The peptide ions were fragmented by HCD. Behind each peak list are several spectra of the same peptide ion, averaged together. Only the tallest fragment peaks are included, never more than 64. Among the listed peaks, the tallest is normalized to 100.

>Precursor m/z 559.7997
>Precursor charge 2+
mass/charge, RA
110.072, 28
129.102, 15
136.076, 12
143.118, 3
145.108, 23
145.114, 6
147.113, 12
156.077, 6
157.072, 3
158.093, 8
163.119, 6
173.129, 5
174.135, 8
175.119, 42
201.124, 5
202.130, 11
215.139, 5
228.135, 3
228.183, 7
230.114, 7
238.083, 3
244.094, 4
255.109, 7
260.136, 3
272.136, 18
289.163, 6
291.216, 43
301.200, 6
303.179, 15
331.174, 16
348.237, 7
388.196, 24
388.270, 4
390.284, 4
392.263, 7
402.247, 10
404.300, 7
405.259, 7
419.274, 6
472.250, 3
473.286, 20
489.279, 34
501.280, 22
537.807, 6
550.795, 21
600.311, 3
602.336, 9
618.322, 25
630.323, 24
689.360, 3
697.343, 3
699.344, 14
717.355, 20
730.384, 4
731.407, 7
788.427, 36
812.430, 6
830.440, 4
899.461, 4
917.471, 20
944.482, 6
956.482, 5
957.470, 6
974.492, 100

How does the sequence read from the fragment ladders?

A neutral mass of 1117.585 Da follows from the precursor at m/z 559.7997 with charge 2+.

Reading from the C-terminal end, the y series starts at water plus a proton (19.018):
y1 175.119: +156.101 = R
y2 289.163: +114.044 = N
y3 402.247: +113.084 = L/I
y4 489.279: +87.032 = S
y5 618.322: +129.043 = E
y6 731.407: +113.085 = L/I
y7 788.427: +57.020 = G
y8 917.471: +129.044 = E
Last y ion to MH+: 201.12 = G with the terminal +144.10

b ladder as read from the N-terminus, with a proton (1.007) as the base:
b1 202.130: +201.123 = G with the terminal +144.10
b2 331.174: +129.044 = E
b3 388.196: +57.022 = G
b4 501.280: +113.084 = L/I
b5 630.323: +129.043 = E
b6 717.355: +87.032 = S
b7 830.440: +113.085 = L/I
b8 944.482: +114.042 = N
From the final b ion to the whole peptide (MH+ minus water): 156.10 = R

Peptide matched to the spectrum: (+144.10)-GEGIESINR, computed mass 1117.585 Da. Note that the steps do not separate L from I.

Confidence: 0.99
Peak labels: intact tag at 145.108, y1-17 at 158.093, internal SI-28 at 173.129, a1 at 174.135, y1 at 175.119, internal SI at 201.124, b1 at 202.130, internal IN at 228.135, y2-17 at 272.136, y2 at 289.163, a2 at 303.179, b2 at 331.174, b3 at 388.196, y3 at 402.247, y4-17 at 472.250, a4 at 473.286, y4 at 489.279, b4 at 501.280, parent-18^2 at 550.795, y5-18 at 600.311, a5 at 602.336, y5 at 618.322, b5 at 630.323, a6 at 689.360, b6-18 at 699.344, b6 at 717.355, y6 at 731.407, y7 at 788.427, b7-18 at 812.430, b7 at 830.440, y8-18 at 899.461, y8 at 917.471, b8 at 944.482